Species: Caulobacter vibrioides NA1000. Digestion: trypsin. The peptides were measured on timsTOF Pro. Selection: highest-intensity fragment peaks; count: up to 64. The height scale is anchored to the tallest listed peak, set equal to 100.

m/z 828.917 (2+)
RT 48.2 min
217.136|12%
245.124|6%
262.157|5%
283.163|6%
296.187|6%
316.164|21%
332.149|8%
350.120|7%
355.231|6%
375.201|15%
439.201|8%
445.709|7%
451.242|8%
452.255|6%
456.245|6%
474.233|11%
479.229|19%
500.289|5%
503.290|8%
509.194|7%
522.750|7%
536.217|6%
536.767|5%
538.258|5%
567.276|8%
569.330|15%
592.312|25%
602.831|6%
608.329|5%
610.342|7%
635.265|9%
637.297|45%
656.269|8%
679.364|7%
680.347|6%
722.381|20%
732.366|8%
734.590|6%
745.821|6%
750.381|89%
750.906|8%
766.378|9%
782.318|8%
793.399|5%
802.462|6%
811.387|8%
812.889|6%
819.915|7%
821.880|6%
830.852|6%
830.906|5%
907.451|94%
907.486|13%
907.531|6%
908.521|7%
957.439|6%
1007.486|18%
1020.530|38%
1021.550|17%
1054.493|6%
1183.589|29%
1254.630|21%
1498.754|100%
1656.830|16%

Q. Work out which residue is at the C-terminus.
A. Lysine, symbol K.

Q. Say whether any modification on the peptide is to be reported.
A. Negative.

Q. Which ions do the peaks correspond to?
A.
y5: 608.329
y8 +PSD: 907.451
y9 +L: 1020.530
y10 +Y: 1183.589
y10(2+): 592.312
y11 +A: 1254.630
y13 +PF: 1498.754
y14(2+) +S: 793.399
b5: 474.233
b6 +Y: 637.297
b7 +L: 750.381
y8-NH3(2+): 445.709
b7-H2O: 732.366
a7: 722.381
prec-H2O(2+): 819.915
prec: 1656.830
int. PFA: 316.164
int. PFAY: 479.229

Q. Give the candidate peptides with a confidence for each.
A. ASPFAYLPSDLYGQK - 0.99